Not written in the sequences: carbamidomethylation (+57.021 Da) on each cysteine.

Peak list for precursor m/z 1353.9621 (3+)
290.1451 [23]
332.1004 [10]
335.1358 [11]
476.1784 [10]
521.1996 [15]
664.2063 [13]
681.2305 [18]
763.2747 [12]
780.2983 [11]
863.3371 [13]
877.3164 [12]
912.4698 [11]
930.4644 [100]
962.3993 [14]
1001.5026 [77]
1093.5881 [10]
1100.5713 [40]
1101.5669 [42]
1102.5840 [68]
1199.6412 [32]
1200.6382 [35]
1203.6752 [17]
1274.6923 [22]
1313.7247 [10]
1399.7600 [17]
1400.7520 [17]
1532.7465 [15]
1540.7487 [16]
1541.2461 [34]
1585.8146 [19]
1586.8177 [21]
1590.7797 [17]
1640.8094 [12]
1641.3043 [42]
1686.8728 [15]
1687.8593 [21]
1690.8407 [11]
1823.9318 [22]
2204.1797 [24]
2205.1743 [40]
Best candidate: DAYGNCVTVCNMENLDPLGIHTGESIVVAPSQTLNDR (probable, 90%)
Mods: only the fixed ones
Chemical formula: C169H271N49O61S3
Share of listed intensity explained: 86%
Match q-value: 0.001
Protein's organism: Homo sapiens
Order not shown by the fragments: D1-N5, T8-V9, C10-D16, P17-I20, G23-E24, S25-I26, P30-N35, D36-R37
Ion assignments: y2 290.1451 | GNC internal 332.1004 | YGN internal 335.1358 | b5 521.1996 | b6-NH3 664.2063 | b6 681.2305 | b7-NH3 763.2747 | b7 780.2983 | b8-H2O 863.3371 | y17++ 912.4698 | y8 930.4644 | b9-H2O 962.3993 | y9 1001.5026 | y21-H2O++ 1093.5881 | y10 1100.5713 | y10 isotope 1101.5669 | y21++ 1102.5840 | y11 1199.6412 | y11 isotope 1200.6382 | y13 1399.7600 | y13 isotope 1400.7520 | y28++ 1540.7487 | y28++ isotope 1541.2461 | y15 1585.8146 | y15 isotope 1586.8177 | y30++ 1640.8094 | y30++ isotope 1641.3043 | y16 1686.8728 | y17 1823.9318 | y21 2204.1797 | y21 isotope 2205.1743

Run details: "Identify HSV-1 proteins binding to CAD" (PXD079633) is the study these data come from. Derived from Homo sapiens. Sample details: strain: HEK293T; material: cell lysate; genotype: overexpression of Flag-tagged CAD; treatment: HSV-1 infection. For digestion, trypsin was used. The measurements used Q Exactive as the mass spectrometer and HCD for fragmentation.